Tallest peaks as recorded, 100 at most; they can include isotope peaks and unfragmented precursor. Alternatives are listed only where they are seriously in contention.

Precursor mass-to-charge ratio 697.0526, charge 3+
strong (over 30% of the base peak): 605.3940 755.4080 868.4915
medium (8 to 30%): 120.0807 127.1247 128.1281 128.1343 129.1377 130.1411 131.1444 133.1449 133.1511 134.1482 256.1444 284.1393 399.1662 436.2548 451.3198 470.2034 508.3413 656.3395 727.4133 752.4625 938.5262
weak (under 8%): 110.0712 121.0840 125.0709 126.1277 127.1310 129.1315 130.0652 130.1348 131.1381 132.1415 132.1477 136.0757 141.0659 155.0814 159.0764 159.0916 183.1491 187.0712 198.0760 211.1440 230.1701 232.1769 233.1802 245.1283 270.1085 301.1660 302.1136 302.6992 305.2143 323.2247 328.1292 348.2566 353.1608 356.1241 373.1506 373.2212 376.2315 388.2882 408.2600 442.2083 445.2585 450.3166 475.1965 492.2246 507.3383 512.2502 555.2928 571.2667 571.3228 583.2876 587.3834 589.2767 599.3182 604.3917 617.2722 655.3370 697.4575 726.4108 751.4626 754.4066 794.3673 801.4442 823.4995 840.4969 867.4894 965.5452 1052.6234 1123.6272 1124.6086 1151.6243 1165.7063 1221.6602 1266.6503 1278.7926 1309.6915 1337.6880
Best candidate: (+304.21)-MYGVLPWN(+0.98)AFPGK(+304.21), 99%
Modified residues: a TMTpro tag on the N-terminus, deamidation on N8 and a TMTpro tag on K13 | Theoretical neutral mass: 2088.1364 Da | Error: -0.2 ppm | Explained intensity: 91% | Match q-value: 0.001 | Observed mass: 2088.136 Da | Order taken from the database: none
Ions assigned:
mz,ion
120.08,F immonium
121.08,F immonium 13C
126.13,reporter ion
127.12,reporter ion
127.13,reporter ion
128.13,reporter ion
128.13,reporter ion
129.13,reporter ion
129.14,reporter ion
130.13,reporter ion
130.14,reporter ion
131.14,reporter ion
131.14,reporter ion
132.14,reporter ion
132.15,reporter ion
133.14,reporter ion
133.15,reporter ion
134.15,reporter ion
136.08,Y immonium
155.08,internal-PG
159.08,internal-N(+0.98)A-CO
159.09,W immonium
183.15,internal-LP-CO
187.07,internal-N(+0.98)A
211.14,internal-LP
245.13,internal-FP
256.14,internal-PW-CO
284.14,internal-PW
302.11,internal-WN(+0.98)
305.21,cleaved tag
373.15,internal-WN(+0.98)A
399.17,internal-PWN(+0.98)
408.26,a1
436.25,b1
451.32,y1
470.20,internal-PWN(+0.98)A
508.34,y2
512.25,internal-LPWN(+0.98)
571.32,a2
587.38,y3-H2O
599.32,b2
605.39,y3
617.27,internal-PWN(+0.98)AF
656.34,b3
727.41,a4
752.46,y4
755.41,b4
823.50,y5
840.50,a5
868.49,b5
938.53,y6
965.55,b6
1123.63,a7
1124.61,y7
1151.62,b7
1221.66,y8
1266.65,b8
1309.69,a9
1337.69,b9

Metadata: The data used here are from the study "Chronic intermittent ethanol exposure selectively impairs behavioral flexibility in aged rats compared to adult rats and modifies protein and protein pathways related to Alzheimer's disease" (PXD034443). Organism(s): Rattus norvegicus. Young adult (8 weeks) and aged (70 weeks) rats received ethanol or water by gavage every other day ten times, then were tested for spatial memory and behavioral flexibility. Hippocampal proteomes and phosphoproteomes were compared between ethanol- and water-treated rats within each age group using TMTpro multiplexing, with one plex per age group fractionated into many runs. Cleavage enzyme: trypsin. Measured on Q Exactive HF.